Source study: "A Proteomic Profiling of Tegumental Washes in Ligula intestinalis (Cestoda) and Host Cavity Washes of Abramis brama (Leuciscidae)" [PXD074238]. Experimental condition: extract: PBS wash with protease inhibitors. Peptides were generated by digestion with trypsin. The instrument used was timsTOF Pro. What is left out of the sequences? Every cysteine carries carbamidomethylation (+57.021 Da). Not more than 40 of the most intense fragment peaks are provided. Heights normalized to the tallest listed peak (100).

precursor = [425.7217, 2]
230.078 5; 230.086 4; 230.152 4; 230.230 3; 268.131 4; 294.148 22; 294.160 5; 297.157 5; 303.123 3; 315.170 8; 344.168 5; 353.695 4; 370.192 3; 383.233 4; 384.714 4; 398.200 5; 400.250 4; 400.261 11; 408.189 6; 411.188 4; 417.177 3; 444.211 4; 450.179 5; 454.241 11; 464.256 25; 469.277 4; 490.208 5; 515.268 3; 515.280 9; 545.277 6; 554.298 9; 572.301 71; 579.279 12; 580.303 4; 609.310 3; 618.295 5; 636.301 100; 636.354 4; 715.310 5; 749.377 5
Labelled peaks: 294.148 (y2 +M[Oxidation]K), 464.256 (y4 +GI), 579.279 (y5 +N[Deamidated]), 636.301 (y6 +G), 749.377 (y7 +I), 444.211 (b5), 230.152 (y2-CH4SO), 515.280 (y5-CH4SO), 572.301 (y6-CH4SO), 230.078 (internal-GN[Deamidated]G)
Ranking:
  TIGN[Deamidated]GIM[Oxidation]K | 99%
Formula: C35H63N9O13S; Calculated mass: 849.4266 Da; Error: +2.6 ppm; Cleavages seen: 6 of 7; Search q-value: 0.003; Precursor neutral mass: 849.429 Da; Stretches of unproven order: M7-K8